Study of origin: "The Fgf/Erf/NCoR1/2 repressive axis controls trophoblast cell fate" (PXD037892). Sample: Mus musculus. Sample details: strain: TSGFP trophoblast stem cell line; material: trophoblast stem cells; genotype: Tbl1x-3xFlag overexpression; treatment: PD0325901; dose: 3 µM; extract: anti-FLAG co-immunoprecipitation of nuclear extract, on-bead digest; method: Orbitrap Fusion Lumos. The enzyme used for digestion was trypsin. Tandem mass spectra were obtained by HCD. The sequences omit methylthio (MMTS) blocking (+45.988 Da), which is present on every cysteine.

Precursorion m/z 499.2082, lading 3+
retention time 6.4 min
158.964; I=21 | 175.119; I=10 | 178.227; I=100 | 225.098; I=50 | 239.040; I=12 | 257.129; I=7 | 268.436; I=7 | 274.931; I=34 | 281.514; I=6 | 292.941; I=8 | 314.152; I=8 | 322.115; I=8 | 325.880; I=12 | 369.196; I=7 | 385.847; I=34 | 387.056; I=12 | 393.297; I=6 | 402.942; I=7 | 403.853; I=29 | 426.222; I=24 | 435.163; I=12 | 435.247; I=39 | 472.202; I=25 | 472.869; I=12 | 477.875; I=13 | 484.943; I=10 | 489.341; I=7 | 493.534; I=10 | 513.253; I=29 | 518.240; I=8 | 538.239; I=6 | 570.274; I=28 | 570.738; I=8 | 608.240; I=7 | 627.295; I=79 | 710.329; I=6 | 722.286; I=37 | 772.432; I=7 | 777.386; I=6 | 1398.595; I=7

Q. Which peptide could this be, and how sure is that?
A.
1) SHDGPGGNM(+15.99)GGSGGHR	99%

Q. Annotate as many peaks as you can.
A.
m/z 175.119: y1
m/z 225.098: b2
m/z 257.129: y5++
m/z 314.152: y7++
m/z 322.115: b3-H2O
m/z 369.196: y3
m/z 426.222: y4
m/z 435.163: b9++
m/z 477.875: precursor-CH4SO+++
m/z 493.534: precursor-NH3+++
m/z 513.253: y5
m/z 570.274: y6
m/z 608.240: b7
m/z 627.295: y7
m/z 710.329: y8-CH4SO
m/z 722.286: b8

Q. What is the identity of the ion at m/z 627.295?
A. m/z 627.295 is due to y7, that is, the last 7 residues (GGSGGHR), charge 1+.

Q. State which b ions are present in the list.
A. b2, b7, b8 and b9.

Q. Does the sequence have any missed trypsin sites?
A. None present.

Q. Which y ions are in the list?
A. y1, y3, y4, y5, y6 and y7.